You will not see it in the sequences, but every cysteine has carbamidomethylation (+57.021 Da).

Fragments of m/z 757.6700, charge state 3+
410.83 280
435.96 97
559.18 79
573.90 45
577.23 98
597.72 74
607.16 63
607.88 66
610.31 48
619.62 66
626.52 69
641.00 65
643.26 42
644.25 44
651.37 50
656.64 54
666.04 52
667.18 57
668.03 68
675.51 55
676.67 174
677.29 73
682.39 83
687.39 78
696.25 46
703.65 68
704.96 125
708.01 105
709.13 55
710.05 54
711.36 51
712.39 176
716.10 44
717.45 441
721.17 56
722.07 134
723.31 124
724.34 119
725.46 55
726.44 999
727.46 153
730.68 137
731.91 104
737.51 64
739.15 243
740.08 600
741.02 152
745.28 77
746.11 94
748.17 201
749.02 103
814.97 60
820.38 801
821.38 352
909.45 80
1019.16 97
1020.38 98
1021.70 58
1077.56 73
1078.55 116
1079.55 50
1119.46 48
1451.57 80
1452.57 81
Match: AYGSGKEDTPACDVPGFENTR (high, 99%)
Modifications: only the fixed ones | Formula: C95H143N27O36S | Precursor mass error: -1.2 ppm | Bonds covered: 6 of 20 | Observed mass: 2269.988 Da | Residues whose order the peaks leave open: A1-Y2, G3-G5, K6-T9, P10-A11, C12-D13, P15-R21
Fragment matches:
y7++ 410.83
b5 435.96
y10++ 597.72
b13++ 676.67
b14-H2O++ 717.45
b14++ 726.44
y7 820.38
y7 isotope 821.38
b9 909.45
y19++ 1019.16
b11 1077.56
b14 1451.57
b14 isotope 1452.57

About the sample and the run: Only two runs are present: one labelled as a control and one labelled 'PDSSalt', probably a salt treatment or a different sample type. Digestion protease: trypsin. Ion dissociation was performed by CID. Expect fragment mass errors of up to 0.5 m/z.